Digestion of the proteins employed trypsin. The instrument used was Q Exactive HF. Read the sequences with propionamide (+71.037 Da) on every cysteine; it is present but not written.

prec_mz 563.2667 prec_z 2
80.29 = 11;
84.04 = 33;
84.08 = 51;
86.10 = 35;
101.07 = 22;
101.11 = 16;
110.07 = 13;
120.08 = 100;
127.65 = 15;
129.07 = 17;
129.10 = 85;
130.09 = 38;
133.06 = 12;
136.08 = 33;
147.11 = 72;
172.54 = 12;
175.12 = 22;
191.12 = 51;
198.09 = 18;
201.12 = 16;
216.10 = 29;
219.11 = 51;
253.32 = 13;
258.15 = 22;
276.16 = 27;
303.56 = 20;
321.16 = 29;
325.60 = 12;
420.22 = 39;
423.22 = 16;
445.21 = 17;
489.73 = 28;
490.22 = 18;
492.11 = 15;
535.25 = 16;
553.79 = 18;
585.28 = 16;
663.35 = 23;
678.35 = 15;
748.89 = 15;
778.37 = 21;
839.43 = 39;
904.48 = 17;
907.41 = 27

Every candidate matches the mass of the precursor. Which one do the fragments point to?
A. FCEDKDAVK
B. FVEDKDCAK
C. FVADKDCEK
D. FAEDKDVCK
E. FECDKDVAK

Final answer: D, FAEDKDVCK. Matched b and y fragment ions: 2 for A, 2 for B, 3 for C, 9 for D and 2 for E.

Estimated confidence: 0.99
Explained peaks: 84.04: imm E-H2O | 84.08: imm K-NH3 | 101.11: imm K | 120.08: imm F | 129.10: y1-H2O | 130.09: y1-NH3 | 147.11: y1 | 191.12: a2 | 219.11: b2 | 321.16: y2 | 420.22: y3 | 445.21: y7-H2O^2 | 489.73: y8^2 | 535.25: y4 | 663.35: y5 | 778.37: y6 | 907.41: y7